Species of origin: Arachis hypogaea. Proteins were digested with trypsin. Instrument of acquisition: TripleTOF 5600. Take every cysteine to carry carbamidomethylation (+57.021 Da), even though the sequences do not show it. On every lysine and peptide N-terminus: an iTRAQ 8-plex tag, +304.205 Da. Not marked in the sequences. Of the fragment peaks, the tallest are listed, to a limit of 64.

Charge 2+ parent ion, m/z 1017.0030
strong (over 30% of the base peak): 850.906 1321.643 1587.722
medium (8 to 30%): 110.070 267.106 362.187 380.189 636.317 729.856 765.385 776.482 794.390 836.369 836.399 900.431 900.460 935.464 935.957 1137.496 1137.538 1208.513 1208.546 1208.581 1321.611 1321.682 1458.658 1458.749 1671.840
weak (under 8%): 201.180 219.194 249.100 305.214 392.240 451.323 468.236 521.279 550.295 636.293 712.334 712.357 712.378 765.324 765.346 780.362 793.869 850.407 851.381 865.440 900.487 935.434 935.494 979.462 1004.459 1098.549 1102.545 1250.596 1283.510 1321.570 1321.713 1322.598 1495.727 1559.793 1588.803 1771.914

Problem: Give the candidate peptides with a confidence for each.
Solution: SEDEAVSDAIHEIVASG, confident, 99%

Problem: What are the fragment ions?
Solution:
  110.070 imm(H)
  305.214 whole tag
  392.240 b1
  521.279 b2
  636.317 b3
  712.357 y7
  729.856 b11 2+
  765.346 b4
  794.390 b12 2+
  836.399 b5
  850.906 b13 2+
  900.460 b14 2+
  935.464 b6
  935.957 b15 2+
  1098.549 y11
  1137.538 b8
  1208.546 b9
  1321.643 b10
  1587.722 b12

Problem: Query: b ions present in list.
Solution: b1, b2, b3, b4, b5, b6, b8, b9, b10, b11, b12, b13, b14 and b15.

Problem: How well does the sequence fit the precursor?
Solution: Using the theoretical m/z of 1017.0025, one obtains an error of +0.5 ppm.

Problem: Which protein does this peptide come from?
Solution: Coatomer subunit gamma (Ahy_B03g068118, A0A445A923), residues 871 to 887.

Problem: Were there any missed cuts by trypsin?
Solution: There are none.